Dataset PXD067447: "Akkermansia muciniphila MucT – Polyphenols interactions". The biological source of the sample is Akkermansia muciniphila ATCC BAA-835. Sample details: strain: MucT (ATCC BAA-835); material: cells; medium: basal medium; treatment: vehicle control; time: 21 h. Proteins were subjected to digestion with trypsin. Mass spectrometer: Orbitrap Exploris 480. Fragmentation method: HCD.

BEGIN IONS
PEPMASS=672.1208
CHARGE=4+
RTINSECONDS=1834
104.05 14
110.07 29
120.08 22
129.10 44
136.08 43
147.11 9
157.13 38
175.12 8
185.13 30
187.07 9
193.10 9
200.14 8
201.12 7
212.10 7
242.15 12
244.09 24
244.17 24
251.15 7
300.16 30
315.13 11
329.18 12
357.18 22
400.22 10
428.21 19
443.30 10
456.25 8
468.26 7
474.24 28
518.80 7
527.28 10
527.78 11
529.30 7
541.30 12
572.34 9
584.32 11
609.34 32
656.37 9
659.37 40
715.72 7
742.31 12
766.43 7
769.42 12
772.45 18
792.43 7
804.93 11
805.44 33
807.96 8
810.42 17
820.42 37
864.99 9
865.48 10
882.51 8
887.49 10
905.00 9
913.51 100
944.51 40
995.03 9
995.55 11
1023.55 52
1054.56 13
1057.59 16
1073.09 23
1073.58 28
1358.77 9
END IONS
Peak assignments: y1 at 147.11, y2 at 244.17, y4 at 443.30, y5 at 572.34, y6 at 659.37, y7 at 772.45, y8 at 887.49, y9 at 944.51, y10 at 1057.59, y10^2 at 529.30, y13 at 1358.77, y16^2 at 807.96, y18^2 at 913.51, y18^3 at 609.34, y19^2 at 995.03, y20^2 at 1023.55, y21^2 at 1073.09, y21^3 at 715.72, b2 at 185.13, b3 at 300.16, b5 at 428.21, b6 at 541.30, y1-18 at 129.10, y18-17^2 at 905.00, a2 at 157.13, a5 at 400.22, int. AD at 187.07, int. AK at 200.14, int. IS at 201.12, int. PN at 212.10, int. AGL at 242.15, int. DAG at 244.09, int. ADAG at 315.13, int. EAK at 329.18, int. DAGL at 357.18, int. PNAGK at 468.26, imm(Y) at 136.08
First choice: IADAGLVGYPNAGKSTLLGDISEAKPK [0.99]
Mods: none | Elemental formula: C119H197N31O39 | Mass error: +5.8 ppm | Backbone bonds with an ion: 18 of 26 | Taxon: Akkermansia muciniphila | Neutral mass: 2684.454 Da